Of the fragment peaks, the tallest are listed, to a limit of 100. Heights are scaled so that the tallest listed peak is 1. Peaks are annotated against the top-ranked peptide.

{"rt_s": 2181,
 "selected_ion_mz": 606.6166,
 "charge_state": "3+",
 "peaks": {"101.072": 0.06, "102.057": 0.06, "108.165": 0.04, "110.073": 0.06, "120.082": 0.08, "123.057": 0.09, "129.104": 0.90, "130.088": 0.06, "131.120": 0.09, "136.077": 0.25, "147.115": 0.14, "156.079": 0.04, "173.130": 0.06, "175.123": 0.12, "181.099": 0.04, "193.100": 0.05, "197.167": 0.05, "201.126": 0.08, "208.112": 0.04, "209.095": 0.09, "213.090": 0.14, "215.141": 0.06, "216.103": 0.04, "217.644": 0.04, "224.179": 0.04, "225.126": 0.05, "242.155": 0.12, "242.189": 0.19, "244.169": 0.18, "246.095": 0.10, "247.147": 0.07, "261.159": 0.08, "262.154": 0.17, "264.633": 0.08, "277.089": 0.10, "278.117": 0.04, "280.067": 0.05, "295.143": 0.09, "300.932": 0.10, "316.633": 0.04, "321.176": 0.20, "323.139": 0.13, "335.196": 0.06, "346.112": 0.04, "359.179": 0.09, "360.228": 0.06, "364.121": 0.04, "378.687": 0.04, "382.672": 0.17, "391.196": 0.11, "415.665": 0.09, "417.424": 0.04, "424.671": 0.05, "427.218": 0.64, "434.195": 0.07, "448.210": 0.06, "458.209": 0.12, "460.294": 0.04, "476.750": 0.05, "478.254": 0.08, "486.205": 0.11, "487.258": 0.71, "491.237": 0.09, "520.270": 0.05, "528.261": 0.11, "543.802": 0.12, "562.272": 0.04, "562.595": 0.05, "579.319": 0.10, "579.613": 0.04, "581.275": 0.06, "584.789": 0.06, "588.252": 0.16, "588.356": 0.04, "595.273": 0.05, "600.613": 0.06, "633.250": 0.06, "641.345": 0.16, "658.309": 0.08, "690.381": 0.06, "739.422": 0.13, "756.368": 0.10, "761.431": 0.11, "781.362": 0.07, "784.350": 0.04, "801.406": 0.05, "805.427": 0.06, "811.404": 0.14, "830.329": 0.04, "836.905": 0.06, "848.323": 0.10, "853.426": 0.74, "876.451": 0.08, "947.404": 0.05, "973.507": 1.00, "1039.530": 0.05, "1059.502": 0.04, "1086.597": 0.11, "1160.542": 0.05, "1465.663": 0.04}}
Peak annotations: 853.426 y7 | 427.218 y7++ | 136.077 imm(Y) | 321.176 y5++ | 262.154 y2 | 641.345 y5 | 323.139 b4-NH3 | 175.123 y1 | 486.205 b5-NH3 | 391.196 y3 | 528.261 y4 | 756.368 y6 | 209.095 b2-NH3 | 264.633 y4++ | 658.309 y11++ | 101.072 a1 | 102.057 imm(E) | 600.613 precursor-H2O+++ | 584.789 y10++ | 110.073 imm(H) | 947.404 b9-H2O | 1039.530 y9 | 476.750 y8++ | 520.270 y9++ | 346.112 internal-M(ox)ES-H2O | 278.117 internal-GGY | 378.687 y6++ | 364.121 internal-M(ox)ES | 208.112 b2-H2O
Proposed sequence: QPGGYM(ox)ESVPDLHESR
Probability: 99%
Could also be: none
Formula: C76H116N22O28S | Theoretical neutral mass: 1816.8050 Da | Share of listed intensity explained: 33% | Bond coverage: 11 of 15 | Precursor neutral mass: 1816.828 Da | Order not shown by the fragments: Q1-Y5

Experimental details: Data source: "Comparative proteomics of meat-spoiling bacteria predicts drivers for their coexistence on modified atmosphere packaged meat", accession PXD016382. Recorded for this sample: material: bacterial cells; medium: meat simulation medium; time: exponential growth phase. Proteolysis was carried out with trypsin. Mass spectrometer: Q Exactive HF-X. Fragmentation method: HCD.